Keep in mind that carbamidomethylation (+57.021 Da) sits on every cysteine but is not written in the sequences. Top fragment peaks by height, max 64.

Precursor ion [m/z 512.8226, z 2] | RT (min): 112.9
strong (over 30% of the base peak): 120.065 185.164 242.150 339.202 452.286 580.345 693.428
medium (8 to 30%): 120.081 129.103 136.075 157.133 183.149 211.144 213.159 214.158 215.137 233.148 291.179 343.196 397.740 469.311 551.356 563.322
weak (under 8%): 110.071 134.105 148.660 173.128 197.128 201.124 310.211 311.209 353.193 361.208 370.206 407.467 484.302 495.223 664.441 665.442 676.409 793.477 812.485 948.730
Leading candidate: LVPLQIQLT, 99%
Mods: none
Formula: C48H85N11O13
Theoretical neutral mass: 1023.6328 Da
From protein: Isochorismatase domain-containing protein 1 (Isoc1, A0A8C2M125)
Residues: 96-104
Taxon: Cricetulus griseus
Neutral mass: 1023.631 Da
Peptide ends: one end was not made by the enzyme
Stretches of unproven order: L1-V2, L4-Q5
Fragment annotation: 120.065 = y1+; 185.164 = a2+; 213.159 = b2+; 215.137 = y2-H2O+; 233.148 = y2+; 310.211 = b3+; 339.202 = internal PLQ; 343.196 = y3-H2O+; 361.208 = y3+; 370.206 = internal QIQ; 452.286 = internal PLQI; 551.356 = b5+; 580.345 = internal PLQIQ; 664.441 = b6+; 693.428 = internal PLQIQL; 812.485 = y7+

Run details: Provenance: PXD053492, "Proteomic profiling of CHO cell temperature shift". The sample analysed here came from Cricetulus griseus. Sample conditions: strain: CHO-K1 (monoclonal antibody producing); material: cells; medium: SFM-II; treatment: 37 °C (no shift). The digest was prepared with trypsin. These are HCD spectra acquired on Orbitrap Eclipse.